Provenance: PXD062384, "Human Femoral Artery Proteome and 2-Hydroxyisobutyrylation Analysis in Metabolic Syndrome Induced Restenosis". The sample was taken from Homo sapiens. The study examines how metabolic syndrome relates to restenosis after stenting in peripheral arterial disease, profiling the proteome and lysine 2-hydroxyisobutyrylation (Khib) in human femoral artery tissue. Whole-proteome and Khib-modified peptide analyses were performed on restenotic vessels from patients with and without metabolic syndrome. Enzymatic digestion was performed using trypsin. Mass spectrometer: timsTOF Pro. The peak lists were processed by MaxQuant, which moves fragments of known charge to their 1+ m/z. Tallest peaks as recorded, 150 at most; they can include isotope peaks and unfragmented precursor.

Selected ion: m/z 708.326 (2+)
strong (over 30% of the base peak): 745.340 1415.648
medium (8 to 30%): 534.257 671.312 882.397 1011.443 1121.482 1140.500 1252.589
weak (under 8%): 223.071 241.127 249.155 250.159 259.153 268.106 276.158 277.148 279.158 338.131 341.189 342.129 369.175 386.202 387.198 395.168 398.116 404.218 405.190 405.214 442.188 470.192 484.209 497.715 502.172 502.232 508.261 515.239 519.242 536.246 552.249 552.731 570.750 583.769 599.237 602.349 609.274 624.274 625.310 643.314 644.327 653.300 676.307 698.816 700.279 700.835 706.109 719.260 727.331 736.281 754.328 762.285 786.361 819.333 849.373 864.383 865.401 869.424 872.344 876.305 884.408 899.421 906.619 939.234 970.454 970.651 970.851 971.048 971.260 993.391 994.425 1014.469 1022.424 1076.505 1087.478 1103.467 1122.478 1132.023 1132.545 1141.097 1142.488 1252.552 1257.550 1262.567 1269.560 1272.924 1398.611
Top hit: YLQEHPEDQEK (0.99)
Modified residues: none | Backbone bonds with an ion: 8 of 10 | Species: Homo sapiens | Precursor neutral mass: 1414.637 Da | Residues whose order the peaks leave open: L2-Q3, P6-E7
Peak assignments:
1415.648,p
745.340,y6
1011.443,y8
1121.482,y9-H2O
1252.589,y10
882.397,y7
671.312,b5
1140.500,b9
534.257,b4
405.214,b3
404.218,y3
570.750,b9++
342.129,internal PED
1122.478,y9-H2O M+1
519.242,y4
395.168,internal QEH
864.383,y7-H2O
387.198,b3-H2O
994.425,b8-H2O
249.155,a2
497.715,b8-H2O++
727.331,y6-H2O
653.300,b5-H2O
386.202,y3-H2O
276.158,y2
470.192,internal PEDQ
1269.560,b10